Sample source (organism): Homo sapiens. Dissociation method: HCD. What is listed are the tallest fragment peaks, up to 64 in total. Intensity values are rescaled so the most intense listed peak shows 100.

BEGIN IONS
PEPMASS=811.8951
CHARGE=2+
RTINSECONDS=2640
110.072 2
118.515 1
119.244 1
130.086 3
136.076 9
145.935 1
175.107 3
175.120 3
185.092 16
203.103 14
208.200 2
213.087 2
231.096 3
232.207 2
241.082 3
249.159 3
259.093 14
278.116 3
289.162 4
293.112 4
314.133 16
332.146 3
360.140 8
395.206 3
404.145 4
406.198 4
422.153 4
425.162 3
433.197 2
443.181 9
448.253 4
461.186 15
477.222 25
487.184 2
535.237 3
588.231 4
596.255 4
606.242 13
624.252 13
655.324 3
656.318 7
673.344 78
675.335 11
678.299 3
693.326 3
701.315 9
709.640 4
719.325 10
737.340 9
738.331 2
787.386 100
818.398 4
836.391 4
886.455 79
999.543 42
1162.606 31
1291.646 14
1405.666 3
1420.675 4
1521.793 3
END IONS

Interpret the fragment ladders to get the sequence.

The precursor appears at m/z 811.8951 with charge 2+; its neutral mass is 1621.776 Da.

Start at 19.018 (water plus a proton) and follow the y series from the C-terminus:
y1 175.120: +156.102 = R
y2 289.162: +114.042 = N
y4 477.222: +188.060 = tentatively G + M, or S + T, order unknown
y6 673.344: +196.122 = tentatively P + V, order unknown
y7 787.386: +114.042 = N
y8 886.455: +99.069 = V
y9 999.543: +113.088 = L/I
y10 1162.606: +163.063 = Y
y11 1291.646: +129.040 = E
y12 1420.675: +129.029 = E
How far from the last y ion to MH+? 202.11 = a gap consistent with T + T

b series | from N-terminus | start H+ (1.007):
b2 203.103: +202.096 = tentatively A + M, or T + T, order unknown
b3 332.146: +129.043 = E
b4 461.186: +129.040 = E
b5 624.252: +163.066 = Y
b6 737.340: +113.088 = L/I

Reading, N- to C-terminus: [202.096]EEYLVN[196.122][188.060]NR (unresolved stretches are given as masses). Read L as L or I.

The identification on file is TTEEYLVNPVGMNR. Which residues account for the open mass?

The gap of 202.096 is TT, calculated 202.095.
The gap of 196.122 is PV, calculated 196.121.
The gap of 188.060 is GM, calculated 188.062.
Calculated mass 1621.777 Da; observed 1621.776 Da.

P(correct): 0.99
Identified fragments: 136.076 (immonium Y), 175.107 (a2+), 175.120 (y1+), 185.092 (b2-H2O+), 203.103 (b2+), 213.087 (int(TE-H2O)), 231.096 (int(TE)), 241.082 (int(EE-H2O)), 259.093 (int(EE)), 289.162 (y2+), 293.112 (int(EY)), 314.133 (b3-H2O+), 332.146 (b3+), 360.140 (int(TEE)), 404.145 (int(EEY-H2O)), 406.198 (int(EYL)), 422.153 (int(EEY)), 443.181 (b4-H2O+), 461.186 (b4+), 477.222 (y4+), 535.237 (int(EEYL)), 596.255 (a5+), 606.242 (b5-H2O+), 624.252 (b5+), 656.318 (y6-NH3+), 673.344 (y6+), 719.325 (b6-H2O+), 737.340 (b6+), 787.386 (y7+), 818.398 (b7-H2O+), 886.455 (y8+), 999.543 (y9+), 1162.606 (y10+), 1291.646 (y11+), 1420.675 (y12+)